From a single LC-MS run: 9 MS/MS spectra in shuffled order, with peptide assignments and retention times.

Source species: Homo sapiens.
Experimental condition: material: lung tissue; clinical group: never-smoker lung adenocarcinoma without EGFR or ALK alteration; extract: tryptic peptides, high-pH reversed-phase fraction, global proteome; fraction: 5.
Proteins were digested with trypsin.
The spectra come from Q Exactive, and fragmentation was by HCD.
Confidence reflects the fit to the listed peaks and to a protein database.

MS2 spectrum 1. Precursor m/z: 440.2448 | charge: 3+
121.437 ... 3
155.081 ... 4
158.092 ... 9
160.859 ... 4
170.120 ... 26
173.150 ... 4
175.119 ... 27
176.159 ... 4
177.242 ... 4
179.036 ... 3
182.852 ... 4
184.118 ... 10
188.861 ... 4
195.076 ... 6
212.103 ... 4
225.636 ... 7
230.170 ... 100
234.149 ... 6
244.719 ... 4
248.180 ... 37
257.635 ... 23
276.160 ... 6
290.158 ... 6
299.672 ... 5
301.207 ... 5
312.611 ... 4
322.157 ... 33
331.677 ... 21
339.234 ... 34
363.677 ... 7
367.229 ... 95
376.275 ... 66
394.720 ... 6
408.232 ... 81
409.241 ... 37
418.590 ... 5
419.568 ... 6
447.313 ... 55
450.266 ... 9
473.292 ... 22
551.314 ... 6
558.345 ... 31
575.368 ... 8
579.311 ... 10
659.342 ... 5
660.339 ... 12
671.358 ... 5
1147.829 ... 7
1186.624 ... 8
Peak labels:
230.170  tag ion
367.229  b1
376.275  y1
447.313  y2
339.234  a1
322.157  b3++
558.345  y3-NH3
257.635  b2++
184.118  b1++
579.311  b3-CH4SO
450.266  b2-CH4SO
575.368  y3
363.677  b4-H2O++
394.720  y5-NH3++
Ranking: {"[TMT6plex]-HM[Oxidation]ETQAK[TMT6plex]": "near certain, 98%"}
Recorded at 51.3 min

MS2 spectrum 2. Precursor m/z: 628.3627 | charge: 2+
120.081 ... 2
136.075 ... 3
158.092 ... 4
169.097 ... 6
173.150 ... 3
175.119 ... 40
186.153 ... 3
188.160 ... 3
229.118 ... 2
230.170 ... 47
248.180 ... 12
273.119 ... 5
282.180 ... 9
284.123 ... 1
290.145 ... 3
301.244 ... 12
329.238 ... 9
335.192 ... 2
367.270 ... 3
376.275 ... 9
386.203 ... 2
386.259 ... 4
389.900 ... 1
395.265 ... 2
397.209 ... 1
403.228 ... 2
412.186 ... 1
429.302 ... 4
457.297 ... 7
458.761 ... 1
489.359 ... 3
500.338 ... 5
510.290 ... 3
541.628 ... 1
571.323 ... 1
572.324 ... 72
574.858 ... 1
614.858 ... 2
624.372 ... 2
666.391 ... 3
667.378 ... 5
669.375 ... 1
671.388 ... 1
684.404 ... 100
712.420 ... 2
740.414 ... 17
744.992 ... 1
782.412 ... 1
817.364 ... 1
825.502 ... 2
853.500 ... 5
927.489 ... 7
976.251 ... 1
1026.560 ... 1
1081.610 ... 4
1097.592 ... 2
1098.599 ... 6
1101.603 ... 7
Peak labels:
684.404  y6
572.324  b4
230.170  tag ion
175.119  y1
740.414  b6
301.244  a1
329.238  b1
282.180  int PAL
457.297  b3
927.489  y9
169.097  int PA
273.119  y2-NH3
853.500  b7
667.378  y6-NH3
158.092  y1-NH3
429.302  a3
1081.610  b9
386.259  b2
510.290  int PALLD
666.391  y6-H2O
290.145  y2
229.118  int LD
403.228  y3
386.203  y3-NH3
395.265  int PALL
825.502  a7
712.420  a6
669.375  b5
397.209  int DPAL
284.123  int ADP
Ranking: {"[TMT6plex]-VGADPALLDR": "near certain, 99%"}
Recorded at 121.9 min

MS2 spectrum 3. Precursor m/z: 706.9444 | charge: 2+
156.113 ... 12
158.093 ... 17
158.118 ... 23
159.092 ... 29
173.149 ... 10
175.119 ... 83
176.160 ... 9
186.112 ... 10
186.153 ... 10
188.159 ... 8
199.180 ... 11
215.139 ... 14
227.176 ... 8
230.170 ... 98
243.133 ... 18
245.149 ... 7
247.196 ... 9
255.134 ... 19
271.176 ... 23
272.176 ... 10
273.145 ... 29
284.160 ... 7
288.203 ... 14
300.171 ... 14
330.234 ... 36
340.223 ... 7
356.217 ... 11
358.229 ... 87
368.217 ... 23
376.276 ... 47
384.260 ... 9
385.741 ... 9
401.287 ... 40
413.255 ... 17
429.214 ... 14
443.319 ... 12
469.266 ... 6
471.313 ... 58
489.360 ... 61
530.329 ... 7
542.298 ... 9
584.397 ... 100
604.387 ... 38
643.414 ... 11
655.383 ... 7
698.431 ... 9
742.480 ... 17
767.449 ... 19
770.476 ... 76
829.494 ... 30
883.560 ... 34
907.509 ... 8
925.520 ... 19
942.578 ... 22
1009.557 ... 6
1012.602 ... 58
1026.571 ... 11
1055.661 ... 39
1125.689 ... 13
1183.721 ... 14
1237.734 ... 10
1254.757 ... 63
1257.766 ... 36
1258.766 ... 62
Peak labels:
584.397  b3
230.170  tag ion
358.229  b1
175.119  y1
770.476  b4
1012.602  b6
471.313  b2
401.287  y3
1055.661  y8
330.234  a1
883.560  b5
829.494  y6
159.092  immonium W
271.176  y2-NH3
942.578  y7
243.133  int LE
158.093  y1-NH3
742.480  a4
413.255  int LLW
429.214  int WLE
300.171  int LW
288.203  y2
215.139  int LE-CO
1125.689  b7
443.319  a2
356.217  int LEL
643.414  y5
199.180  int LL-CO
272.176  int LW-CO
542.298  int LWLE
384.260  y3-NH3
698.431  parent-NH3++
227.176  int LL
530.329  y4
Ranking: {"[TMT6plex]-QLLWLELLR": "near certain, 99%"}
Recorded at 176.9 min

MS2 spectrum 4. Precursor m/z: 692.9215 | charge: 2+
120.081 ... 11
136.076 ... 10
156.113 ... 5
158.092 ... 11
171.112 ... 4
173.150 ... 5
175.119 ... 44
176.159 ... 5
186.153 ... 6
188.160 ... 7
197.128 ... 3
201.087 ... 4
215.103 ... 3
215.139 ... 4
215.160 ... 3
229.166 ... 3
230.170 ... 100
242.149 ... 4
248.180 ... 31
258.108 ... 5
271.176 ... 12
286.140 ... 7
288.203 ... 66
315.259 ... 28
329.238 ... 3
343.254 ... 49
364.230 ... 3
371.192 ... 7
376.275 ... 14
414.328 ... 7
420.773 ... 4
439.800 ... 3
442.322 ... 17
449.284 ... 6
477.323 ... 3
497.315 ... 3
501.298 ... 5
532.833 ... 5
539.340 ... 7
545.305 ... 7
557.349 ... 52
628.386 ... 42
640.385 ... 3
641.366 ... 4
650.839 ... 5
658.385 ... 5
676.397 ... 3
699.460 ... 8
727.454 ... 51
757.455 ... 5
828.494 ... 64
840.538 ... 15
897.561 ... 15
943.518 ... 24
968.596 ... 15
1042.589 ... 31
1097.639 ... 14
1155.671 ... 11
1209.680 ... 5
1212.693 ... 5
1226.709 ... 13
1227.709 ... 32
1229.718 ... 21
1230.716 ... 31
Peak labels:
230.170  tag ion
288.203  y2
828.494  y8
557.349  b3
727.454  b5
343.254  b1
175.119  y1
628.386  b4
1042.589  y10
315.259  a1
943.518  y9
442.322  b2
897.561  b7
840.538  b6
968.596  b8
1097.639  b9
271.176  y2-NH3
158.092  y1-NH3
699.460  a5
371.192  int LGAE
539.340  b3-H2O
414.328  a2
545.305  y5
286.140  int VDA
658.385  y6
757.455  y7
258.108  int GAE
242.149  int LGA
171.112  int AV
201.087  int AE
641.366  y6-NH3
215.103  int VD
Ranking: {"[TMT6plex]-LVDAVLGAEIR": "near certain, 99%"}
Recorded at 160.1 min

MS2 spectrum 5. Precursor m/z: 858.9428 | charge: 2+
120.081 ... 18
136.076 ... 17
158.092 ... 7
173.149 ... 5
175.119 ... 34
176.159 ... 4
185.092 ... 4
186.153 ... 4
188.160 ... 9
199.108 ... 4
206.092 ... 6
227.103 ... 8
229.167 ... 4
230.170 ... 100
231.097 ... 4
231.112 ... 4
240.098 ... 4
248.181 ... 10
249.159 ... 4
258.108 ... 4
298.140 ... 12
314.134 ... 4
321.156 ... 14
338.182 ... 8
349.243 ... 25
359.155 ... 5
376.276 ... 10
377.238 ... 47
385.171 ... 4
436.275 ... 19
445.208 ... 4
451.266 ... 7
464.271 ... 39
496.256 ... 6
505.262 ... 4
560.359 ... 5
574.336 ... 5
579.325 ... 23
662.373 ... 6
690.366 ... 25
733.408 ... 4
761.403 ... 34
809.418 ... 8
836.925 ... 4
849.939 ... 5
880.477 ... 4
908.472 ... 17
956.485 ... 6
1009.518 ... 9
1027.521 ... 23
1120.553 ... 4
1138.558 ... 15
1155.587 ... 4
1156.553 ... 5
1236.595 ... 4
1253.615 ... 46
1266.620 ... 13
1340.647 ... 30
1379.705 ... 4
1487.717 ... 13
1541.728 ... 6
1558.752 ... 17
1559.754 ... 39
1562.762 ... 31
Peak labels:
230.170  tag ion
377.238  b1
1253.615  y10
464.271  b2
175.119  y1
761.403  b5
1340.647  y11
690.366  b4
349.243  a1
579.325  y4
1027.521  y8
436.275  a2
120.081  immonium F
908.472  b6
136.076  immonium Y
1138.558  b8
321.156  y2-NH3
1266.620  b9
298.140  int PEA
1009.518  b7
809.418  y6
227.103  int PE
338.182  y2
158.092  y1-NH3
451.266  y3
956.485  y7
662.373  a4
1156.553  y9
359.155  int TEQ
849.939  parent-H2O++
880.477  a6
505.262  y8-H2O++
231.097  int TE
1379.705  b10
240.098  int EQ-H2O
314.134  int SPE
445.208  int PEAF
185.092  int SP
733.408  a5
1120.553  b8-H2O
199.108  int PE-CO
1236.595  y10-NH3
385.171  int SPEA
258.108  int EQ
Ranking: {"[TMT6plex]-FSPEAFTEQLYR": "near certain, 99%"}
Recorded at 161.6 min

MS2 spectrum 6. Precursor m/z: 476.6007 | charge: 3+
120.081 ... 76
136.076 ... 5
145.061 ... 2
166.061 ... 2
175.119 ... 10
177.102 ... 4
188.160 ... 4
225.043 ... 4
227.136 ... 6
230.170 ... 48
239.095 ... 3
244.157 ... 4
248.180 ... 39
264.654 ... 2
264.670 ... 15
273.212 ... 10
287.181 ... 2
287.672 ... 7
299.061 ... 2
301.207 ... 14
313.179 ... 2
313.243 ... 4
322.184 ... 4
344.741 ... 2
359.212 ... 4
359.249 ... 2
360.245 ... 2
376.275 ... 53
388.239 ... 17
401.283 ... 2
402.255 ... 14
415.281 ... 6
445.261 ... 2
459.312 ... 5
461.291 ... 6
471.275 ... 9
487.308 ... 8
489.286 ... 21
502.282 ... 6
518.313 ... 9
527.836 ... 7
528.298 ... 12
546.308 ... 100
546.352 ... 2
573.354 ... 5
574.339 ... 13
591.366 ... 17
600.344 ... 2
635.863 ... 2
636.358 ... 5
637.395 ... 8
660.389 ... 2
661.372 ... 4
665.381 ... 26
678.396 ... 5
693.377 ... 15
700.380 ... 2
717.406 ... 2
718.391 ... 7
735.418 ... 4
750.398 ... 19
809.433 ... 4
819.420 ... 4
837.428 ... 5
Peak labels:
546.308  b4
120.081  immonium F
376.275  y1
230.170  tag ion
665.381  a5
489.286  b3
750.398  b6
388.239  b2
591.366  y3
693.377  b5
301.207  b1
574.339  y3-NH3
528.298  b4-H2O
273.212  a1
471.275  b3-H2O
518.313  a4
287.672  y3-NH3++
718.391  y5-NH3
461.291  a3
573.354  y3-H2O
459.312  y2-H2O
837.428  b7
678.396  y4
819.420  b7-H2O
735.418  y5
661.372  y4-NH3
809.433  a7
359.212  y5-H2O++
717.406  y5-H2O
360.245  a2
287.181  y3-H2O++
145.061  int GS
359.249  y1-NH3
660.389  y4-H2O
Ranking: {"[TMT6plex]-ASTGFGSNTK[TMT6plex]": "near certain, 99%"}
Recorded at 92.2 min

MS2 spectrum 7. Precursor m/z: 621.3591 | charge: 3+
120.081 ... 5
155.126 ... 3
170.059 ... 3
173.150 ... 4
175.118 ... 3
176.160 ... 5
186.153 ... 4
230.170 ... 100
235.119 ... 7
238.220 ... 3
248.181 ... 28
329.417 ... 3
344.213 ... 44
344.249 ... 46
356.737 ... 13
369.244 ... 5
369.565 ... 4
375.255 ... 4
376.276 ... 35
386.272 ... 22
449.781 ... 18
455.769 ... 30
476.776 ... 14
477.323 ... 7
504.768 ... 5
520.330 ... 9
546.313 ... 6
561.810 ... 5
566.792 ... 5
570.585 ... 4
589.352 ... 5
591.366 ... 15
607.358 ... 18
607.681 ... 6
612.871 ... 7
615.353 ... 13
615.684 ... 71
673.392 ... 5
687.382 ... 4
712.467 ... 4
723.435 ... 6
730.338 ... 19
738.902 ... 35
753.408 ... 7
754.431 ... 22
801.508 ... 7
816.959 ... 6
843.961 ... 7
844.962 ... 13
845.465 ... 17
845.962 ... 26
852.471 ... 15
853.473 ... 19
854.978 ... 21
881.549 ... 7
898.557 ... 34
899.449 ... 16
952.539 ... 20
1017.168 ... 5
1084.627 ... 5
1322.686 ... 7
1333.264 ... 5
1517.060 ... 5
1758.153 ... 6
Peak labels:
230.170  tag ion
615.684  parent-NH3+++
376.276  y1
738.902  y12++
455.769  y6++
386.272  b1
754.431  y5
952.539  b7
607.358  y4
476.776  b7++
615.353  parent-H2O+++
520.330  y3
546.313  b8-NH3++
723.435  b5-NH3
120.081  immonium F
561.810  y8++
589.352  y4-H2O
504.768  y7-NH3++
Ranking: {"[TMT6plex]-RPSGIPDRFSGSK[TMT6plex]": "near certain, 99%"}
Recorded at 91.1 min

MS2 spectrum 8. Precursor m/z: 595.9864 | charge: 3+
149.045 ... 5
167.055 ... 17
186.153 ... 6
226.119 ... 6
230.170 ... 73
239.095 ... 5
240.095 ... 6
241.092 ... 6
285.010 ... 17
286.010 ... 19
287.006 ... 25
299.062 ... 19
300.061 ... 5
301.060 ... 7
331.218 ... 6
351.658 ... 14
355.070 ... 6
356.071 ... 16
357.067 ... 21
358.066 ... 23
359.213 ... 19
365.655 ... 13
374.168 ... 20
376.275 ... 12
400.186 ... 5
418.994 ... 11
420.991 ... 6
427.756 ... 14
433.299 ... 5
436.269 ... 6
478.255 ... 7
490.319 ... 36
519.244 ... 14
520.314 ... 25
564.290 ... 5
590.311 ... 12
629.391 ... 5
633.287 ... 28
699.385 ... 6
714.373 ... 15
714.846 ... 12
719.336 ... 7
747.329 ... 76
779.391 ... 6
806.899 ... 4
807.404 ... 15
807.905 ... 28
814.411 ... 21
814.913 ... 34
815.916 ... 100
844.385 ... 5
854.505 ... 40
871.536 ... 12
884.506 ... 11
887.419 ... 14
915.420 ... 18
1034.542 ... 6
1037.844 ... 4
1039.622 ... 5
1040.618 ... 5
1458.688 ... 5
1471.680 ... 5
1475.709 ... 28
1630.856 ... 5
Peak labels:
747.329  b4
230.170  tag ion
854.505  y6-NH3
490.319  y3
633.287  b3
520.314  y8++
359.213  b1
915.420  b6
714.373  y11++
427.756  y6-NH3++
519.244  b2
887.419  a6
871.536  y6
590.311  parent-NH3+++
376.275  y1
719.336  a4
331.218  a1
436.269  y6++
844.385  b5
629.391  y4-NH3
433.299  y2
1040.618  y8 13C
1039.622  y8
Ranking: {"[TMT6plex]-EC[Carbamidomethyl]NNPAPQRGGK[TMT6plex]": "near certain, 99%"}
Recorded at 63.8 min

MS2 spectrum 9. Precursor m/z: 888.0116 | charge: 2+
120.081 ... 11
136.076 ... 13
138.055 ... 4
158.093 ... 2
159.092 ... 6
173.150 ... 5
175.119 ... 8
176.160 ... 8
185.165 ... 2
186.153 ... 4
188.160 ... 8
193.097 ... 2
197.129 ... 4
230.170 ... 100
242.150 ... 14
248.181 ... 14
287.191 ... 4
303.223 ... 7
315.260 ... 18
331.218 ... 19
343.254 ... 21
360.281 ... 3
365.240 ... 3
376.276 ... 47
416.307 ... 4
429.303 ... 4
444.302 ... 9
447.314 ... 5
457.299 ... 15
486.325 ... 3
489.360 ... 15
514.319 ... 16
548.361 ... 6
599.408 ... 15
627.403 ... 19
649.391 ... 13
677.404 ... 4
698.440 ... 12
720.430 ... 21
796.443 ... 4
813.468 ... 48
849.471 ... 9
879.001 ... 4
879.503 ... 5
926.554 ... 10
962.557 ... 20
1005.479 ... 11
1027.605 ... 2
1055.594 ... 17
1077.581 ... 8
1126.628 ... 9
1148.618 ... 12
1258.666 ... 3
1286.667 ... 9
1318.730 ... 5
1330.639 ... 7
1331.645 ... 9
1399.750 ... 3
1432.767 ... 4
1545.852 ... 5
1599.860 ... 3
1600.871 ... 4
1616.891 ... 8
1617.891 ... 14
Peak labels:
230.170  tag ion
813.468  b6
376.276  y1
720.430  y4
343.254  b1
962.557  y6
627.403  b4
315.260  a1
1055.594  b8
514.319  b3
457.299  b2
489.360  y2
599.408  a4
242.150  int GLA
649.391  y3
698.440  b5
1148.618  y8
926.554  b7
1286.667  b10
1126.628  b9
849.471  y5
1077.581  y7
879.503  parent-NH3++
1318.730  y10
1432.767  y11
796.443  b6-NH3
879.001  parent-H2O++
429.303  a2
1258.666  a10
486.325  a3
1399.750  b11
1027.605  a8
Ranking: {"[TMT6plex]-LNGLADLEAC[Carbamidomethyl]IK[TMT6plex]": "near certain, 99%"}
Recorded at 162.0 min